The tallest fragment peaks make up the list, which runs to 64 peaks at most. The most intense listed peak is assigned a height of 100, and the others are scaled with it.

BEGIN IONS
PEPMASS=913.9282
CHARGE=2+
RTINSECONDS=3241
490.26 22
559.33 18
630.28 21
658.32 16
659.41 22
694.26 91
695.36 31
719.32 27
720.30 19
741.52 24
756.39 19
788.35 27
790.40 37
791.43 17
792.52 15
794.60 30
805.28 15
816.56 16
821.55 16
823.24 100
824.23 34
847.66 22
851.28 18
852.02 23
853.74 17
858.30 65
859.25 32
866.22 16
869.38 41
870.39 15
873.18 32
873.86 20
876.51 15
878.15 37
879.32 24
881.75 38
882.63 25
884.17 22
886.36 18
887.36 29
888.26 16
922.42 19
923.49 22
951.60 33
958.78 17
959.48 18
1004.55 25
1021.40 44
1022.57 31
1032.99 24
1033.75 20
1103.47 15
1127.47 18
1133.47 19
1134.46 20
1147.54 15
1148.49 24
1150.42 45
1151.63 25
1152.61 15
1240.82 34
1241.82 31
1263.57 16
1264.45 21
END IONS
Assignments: 490.26 y_4, 694.26 y_6, 695.36 y_6 iso1, 788.35 b_7-18, 805.28 y_7-18, 823.24 y_7, 824.23 y_7 iso1, 887.36 b_8-18, 888.26 b_8-18 iso1, 922.42 y_8, 1021.40 y_9, 1022.57 y_9 iso1, 1133.47 b_10, 1150.42 y_10, 1263.57 y_11
Best candidate: TMTTELEVVEGM[Oxidation]SIDR, high, 90%
Molecular formula: C74H127N19O30S2
Precursor mass error: -1.0 ppm
Matched intensity: 32%
Order not shown by the fragments: T1-E5, G11-M12, S13-R16

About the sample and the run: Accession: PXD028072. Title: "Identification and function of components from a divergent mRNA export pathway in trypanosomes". The sample was prepared from Trypanosoma cruzi Dm28c. The sample: strain: Dm28c; genotype: wild type. The digest was prepared with trypsin. The spectra were recorded on LTQ Orbitrap XL ETD. Fragment m/z values are accurate only to about 0.5.